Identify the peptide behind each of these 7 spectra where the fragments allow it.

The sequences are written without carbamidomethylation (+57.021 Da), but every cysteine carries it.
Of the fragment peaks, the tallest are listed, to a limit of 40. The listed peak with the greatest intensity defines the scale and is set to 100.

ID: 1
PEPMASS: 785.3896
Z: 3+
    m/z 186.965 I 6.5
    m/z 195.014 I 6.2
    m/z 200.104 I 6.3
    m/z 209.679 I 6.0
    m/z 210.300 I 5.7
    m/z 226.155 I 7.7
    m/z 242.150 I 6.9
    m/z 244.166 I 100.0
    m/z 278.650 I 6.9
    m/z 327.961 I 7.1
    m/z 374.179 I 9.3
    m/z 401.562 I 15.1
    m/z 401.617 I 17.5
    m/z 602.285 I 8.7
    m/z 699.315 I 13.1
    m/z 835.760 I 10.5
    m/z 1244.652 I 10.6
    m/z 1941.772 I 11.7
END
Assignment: NKM[Oxidation]LDFM[Oxidation]LEAVNNIKDAMPK (speculative) or NKMLDFM[Oxidation]LEAVNNIKDAM[Oxidation]PK (speculative) or NKM[Oxidation]LDFMLEAVNNIKDAM[Oxidation]PK (speculative)
The doubt is over which residue is modified.
Observed mass: 2353.147 Da
Peaks accounted for (best match): 244.166 (y2), 226.155 (y2-H2O), 374.179 (b6-H2O^2)

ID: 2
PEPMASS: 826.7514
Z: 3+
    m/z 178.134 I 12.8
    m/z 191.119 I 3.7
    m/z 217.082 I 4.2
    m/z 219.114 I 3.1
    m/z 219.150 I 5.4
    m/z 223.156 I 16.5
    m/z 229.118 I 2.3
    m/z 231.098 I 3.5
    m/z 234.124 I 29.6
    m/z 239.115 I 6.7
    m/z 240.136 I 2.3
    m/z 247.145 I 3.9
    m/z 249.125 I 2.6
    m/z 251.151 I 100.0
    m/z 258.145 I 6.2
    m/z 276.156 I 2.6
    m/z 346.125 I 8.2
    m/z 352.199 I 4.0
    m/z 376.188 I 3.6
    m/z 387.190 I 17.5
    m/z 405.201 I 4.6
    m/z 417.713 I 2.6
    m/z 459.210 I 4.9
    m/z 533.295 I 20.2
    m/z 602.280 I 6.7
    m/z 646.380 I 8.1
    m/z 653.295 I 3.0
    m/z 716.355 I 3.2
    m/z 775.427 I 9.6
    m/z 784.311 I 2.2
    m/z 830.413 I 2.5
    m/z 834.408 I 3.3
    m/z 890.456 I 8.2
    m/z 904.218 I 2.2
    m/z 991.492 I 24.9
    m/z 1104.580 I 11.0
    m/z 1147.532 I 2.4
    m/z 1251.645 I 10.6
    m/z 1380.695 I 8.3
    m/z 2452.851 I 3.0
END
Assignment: GPRGETGPAGRPGEVGPPGPPGPAGEK (tentative) or [Gln->pyro-Glu]-QAASRLVVGEGEGPPGASGPAATM[Oxidation]LR (speculative)
The evidence is split between these peptides.
Observed mass: 2477.232 Da
Peaks accounted for (best match): 276.156 (y2), 991.492 (y22^2), 249.125 (b5^2), 258.145 (y2-H2O), 387.190 (y4-NH3)

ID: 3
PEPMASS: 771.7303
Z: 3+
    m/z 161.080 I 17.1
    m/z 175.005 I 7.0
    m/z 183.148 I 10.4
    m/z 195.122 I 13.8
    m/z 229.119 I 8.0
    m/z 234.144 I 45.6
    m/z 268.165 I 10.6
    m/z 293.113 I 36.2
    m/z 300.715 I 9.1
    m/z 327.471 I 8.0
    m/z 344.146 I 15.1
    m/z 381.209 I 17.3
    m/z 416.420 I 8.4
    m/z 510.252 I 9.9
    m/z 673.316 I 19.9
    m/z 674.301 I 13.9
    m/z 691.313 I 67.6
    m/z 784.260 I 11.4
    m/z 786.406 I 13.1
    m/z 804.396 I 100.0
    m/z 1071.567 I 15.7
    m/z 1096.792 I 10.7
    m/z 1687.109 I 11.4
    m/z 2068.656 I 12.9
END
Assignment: PGGVHQDLPLGLLDDIYEFSK (good)
Monoisotopic mass: 2312.1689 Da
Observed mass: 2312.169 Da
Peaks accounted for: 234.144 (y2), 381.209 (y3), 510.252 (y4), 673.316 (y5), 786.406 (y6), 691.313 (b7), 804.396 (b8), 1071.567 (b11), 229.119 (int DL), 268.165 (int PLG), 293.113 (int YE), 344.146 (int LDD)

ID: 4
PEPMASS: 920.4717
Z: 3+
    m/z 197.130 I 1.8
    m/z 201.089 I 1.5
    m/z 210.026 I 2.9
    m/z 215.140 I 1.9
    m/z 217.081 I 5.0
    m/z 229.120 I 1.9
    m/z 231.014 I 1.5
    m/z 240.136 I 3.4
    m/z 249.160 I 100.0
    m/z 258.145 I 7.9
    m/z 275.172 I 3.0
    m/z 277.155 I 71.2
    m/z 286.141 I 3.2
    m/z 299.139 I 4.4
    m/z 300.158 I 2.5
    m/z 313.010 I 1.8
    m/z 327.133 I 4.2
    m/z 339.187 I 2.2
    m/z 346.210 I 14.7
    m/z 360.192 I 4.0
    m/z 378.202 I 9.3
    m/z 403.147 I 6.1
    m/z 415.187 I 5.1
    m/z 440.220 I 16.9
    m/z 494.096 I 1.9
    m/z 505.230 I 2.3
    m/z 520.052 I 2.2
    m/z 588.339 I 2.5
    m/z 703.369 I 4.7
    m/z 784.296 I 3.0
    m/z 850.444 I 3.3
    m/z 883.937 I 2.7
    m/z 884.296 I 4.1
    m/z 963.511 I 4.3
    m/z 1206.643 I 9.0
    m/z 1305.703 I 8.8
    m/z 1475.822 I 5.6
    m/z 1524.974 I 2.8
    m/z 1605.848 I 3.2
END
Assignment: LYYLTSEADVEAVVDKLFDELAQK (good)
Monoisotopic mass: 2758.3953 Da
Observed mass: 2758.393 Da
Peaks accounted for: 275.172 (y2), 346.210 (y3), 588.339 (y5), 703.369 (y6), 850.444 (y7), 963.511 (y8), 1206.643 (y10), 1305.703 (y11), 1475.822 (y13), 277.155 (b2), 440.220 (b3), 258.145 (y2-NH3), 249.160 (a2), 197.130 (int LT-H2O), 201.089 (int EA), 215.140 (int LT), 217.081 (int SE), 229.120 (int VE), 286.141 (int ADV), 299.139 (int YY-CO), 300.158 (int VEA), 327.133 (int YY), 360.192 (int YLT-H2O), 378.202 (int YLT), 403.147 (int SEAD), 415.187 (int EADV), 505.230 (int LFDE)

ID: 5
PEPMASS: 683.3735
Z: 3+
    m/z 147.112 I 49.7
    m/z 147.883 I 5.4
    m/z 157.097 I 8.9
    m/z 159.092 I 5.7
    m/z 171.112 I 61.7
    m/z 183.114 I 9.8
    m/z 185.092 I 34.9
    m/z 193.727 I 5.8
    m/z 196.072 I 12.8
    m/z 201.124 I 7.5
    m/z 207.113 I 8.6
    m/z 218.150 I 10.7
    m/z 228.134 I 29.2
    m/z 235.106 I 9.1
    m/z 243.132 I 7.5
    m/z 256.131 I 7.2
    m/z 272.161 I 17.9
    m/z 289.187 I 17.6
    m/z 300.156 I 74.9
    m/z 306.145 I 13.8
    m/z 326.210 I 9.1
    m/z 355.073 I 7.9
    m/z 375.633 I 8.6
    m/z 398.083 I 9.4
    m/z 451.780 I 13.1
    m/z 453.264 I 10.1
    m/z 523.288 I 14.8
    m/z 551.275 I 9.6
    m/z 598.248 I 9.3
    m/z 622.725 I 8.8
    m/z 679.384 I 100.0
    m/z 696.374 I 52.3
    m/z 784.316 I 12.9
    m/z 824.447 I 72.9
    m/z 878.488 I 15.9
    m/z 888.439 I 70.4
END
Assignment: KGFSYLVTATTTVGVAYAAK (good)
Monoisotopic mass: 2047.0990 Da
Observed mass: 2047.099 Da
Peaks accounted for: 147.112 (y1), 218.150 (y2), 289.187 (y3), 523.288 (y5), 679.384 (y7), 696.374 (b6), 201.124 (y2-NH3), 272.161 (y3-NH3), 878.488 (b8-H2O), 228.134 (int GVA), 306.145 (int AYA)

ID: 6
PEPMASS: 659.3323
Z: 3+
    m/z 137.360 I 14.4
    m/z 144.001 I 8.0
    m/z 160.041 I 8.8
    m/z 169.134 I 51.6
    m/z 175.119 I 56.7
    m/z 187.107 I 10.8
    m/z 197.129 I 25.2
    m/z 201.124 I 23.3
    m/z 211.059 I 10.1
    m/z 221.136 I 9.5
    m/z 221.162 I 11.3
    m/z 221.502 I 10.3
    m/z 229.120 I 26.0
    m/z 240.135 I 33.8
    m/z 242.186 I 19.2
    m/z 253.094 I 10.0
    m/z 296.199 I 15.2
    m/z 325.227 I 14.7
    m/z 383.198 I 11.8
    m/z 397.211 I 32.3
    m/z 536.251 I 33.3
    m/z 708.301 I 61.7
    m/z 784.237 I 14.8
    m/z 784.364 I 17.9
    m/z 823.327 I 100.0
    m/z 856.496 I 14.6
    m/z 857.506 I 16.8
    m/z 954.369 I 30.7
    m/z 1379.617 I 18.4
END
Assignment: IKVEKPVVEMDGDEMTR (good)
Monoisotopic mass: 1974.9754 Da
Observed mass: 1974.975 Da
Peaks accounted for: 175.119 (y1), 536.251 (y4), 708.301 (y6), 823.327 (y7), 954.369 (y8), 242.186 (b2), 169.134 (int PV-CO), 197.129 (int PV), 201.124 (int VE-CO), 229.120 (int VE), 296.199 (int PVV)

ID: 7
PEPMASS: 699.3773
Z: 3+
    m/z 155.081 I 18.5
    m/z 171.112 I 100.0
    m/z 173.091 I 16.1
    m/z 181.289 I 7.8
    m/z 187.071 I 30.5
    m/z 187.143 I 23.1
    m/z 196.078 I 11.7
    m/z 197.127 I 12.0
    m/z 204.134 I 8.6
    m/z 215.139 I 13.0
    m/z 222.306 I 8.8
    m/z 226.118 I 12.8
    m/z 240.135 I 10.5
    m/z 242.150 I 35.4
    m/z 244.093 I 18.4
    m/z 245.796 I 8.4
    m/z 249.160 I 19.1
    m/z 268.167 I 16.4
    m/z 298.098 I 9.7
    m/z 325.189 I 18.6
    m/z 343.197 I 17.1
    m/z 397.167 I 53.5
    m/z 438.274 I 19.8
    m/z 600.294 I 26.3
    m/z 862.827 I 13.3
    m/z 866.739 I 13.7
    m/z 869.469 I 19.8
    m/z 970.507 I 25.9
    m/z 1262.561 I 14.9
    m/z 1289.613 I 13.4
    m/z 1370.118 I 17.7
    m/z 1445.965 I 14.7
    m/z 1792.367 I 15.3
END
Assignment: AVATLQGEGLSVTGIVCHVGK (good)
Monoisotopic mass: 2095.1096 Da
Observed mass: 2095.110 Da
Peaks accounted for: 204.134 (y2), 600.294 (y5), 869.469 (y8), 970.507 (y9), 171.112 (b2), 242.150 (b3), 343.197 (b4), 325.189 (b4-H2O), 438.274 (b5-H2O), 155.081 (int AT-H2O), 173.091 (int AT), 187.071 (int GE), 187.143 (int TL-CO), 197.127 (int TL-H2O), 215.139 (int TL), 244.093 (int GEG), 298.098 (int CH), 397.167 (int VCH)

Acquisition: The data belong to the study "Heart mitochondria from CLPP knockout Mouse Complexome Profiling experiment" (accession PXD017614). This sample is of Mus musculus origin. Proteolysis was carried out with trypsin. Which instrument? Q Exactive. These are deconvoluted peaks, so an ion of higher charge, the precursor included, can appear at its 1+ m/z.